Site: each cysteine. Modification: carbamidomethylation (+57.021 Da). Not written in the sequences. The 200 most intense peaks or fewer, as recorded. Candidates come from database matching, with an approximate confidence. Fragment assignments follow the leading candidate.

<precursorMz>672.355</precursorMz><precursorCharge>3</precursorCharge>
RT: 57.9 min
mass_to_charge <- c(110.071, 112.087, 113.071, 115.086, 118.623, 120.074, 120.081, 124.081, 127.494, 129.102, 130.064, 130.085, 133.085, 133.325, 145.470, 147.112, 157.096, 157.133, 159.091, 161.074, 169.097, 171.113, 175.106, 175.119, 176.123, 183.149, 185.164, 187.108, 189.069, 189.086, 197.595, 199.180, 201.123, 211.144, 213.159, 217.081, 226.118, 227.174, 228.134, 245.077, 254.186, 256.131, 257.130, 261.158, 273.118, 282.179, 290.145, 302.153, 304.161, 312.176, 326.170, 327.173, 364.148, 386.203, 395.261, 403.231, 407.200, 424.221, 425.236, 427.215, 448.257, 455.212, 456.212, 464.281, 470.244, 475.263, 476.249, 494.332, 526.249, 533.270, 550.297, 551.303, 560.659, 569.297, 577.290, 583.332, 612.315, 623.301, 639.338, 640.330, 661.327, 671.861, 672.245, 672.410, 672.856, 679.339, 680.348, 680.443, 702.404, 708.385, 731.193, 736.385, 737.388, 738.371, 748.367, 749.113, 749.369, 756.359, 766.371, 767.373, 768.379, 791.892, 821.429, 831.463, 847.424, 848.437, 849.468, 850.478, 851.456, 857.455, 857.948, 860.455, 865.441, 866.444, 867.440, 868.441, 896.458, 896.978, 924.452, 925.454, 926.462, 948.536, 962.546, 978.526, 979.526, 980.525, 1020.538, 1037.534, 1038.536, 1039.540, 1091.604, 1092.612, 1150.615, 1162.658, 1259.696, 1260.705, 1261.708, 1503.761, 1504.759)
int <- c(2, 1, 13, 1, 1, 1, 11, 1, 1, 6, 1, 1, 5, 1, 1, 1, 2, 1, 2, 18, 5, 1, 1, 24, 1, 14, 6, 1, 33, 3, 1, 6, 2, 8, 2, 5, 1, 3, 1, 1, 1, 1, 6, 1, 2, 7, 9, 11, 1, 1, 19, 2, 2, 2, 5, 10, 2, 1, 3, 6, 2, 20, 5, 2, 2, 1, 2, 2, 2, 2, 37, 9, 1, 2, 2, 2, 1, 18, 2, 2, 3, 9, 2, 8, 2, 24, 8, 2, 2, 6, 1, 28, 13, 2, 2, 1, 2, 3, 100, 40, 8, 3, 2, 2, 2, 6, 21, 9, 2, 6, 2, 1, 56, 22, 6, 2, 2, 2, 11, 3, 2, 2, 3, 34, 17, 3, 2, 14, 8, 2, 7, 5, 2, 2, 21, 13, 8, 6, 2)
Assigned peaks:
112.087	Imm-R-17
120.081	Imm-F
161.074	a2
169.097	int. PA
175.119	y1
176.123	y1 M+1
183.149	int. LP-28
185.164	int. LV-28
187.108	int. VS
189.069	b2
189.086	int. SE-28
199.180	int. IL-28
211.144	int. LP
213.159	int. LV
217.081	int. SE
227.174	int. IL
245.077	int. DE
261.158	int. FL
273.118	y2-17
282.179	int. PAI
290.145	y2
302.153	b3
326.170	int. PLD
327.173	int. PLD M+1
364.148	int. SEF
386.203	y3-17
403.231	y3
424.221	y7-18^2+
455.212	int. PLDE
456.212	int. PLDE M+1
494.332	int. PAILV
533.270	y4-17
550.297	y4
551.303	y4 M+1
623.301	int. PLDEPA
661.327	y5-18
679.339	y5
680.348	y5 M+1
748.367	y6-18
756.359	b7
766.371	y6
767.373	y6 M+1
768.379	y6 M+2
847.424	y7-18
857.455	y15^2+
865.441	y7
866.444	y7 M+1
867.440	y7 M+2
868.441	y7 M+3
896.458	a9
924.452	b9
925.454	b9 M+1
926.462	b9 M+2
978.526	y8
979.526	y8 M+1
980.525	y8 M+2
1037.534	b10
1038.536	b10 M+1
1039.540	b10 M+2
1091.604	y9
1092.612	y9 M+1
1150.615	b11
1259.696	y11
1260.705	y11 M+1
1261.708	y11 M+2
1503.761	y13
1504.759	y13 M+1
Best match: GMLPLDEPAILVSEFLDR
Probability correct: 0.99
Next best: none in contention
Monoisotopic mass: 2014.0445 Da
Observed mass: 2014.043 Da
Order not fixed by the main ion series: G1-M2, P4-L5, D6-E7, P8-A9

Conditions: Sample origin: Homo sapiens. Fragmentation technique: HCD.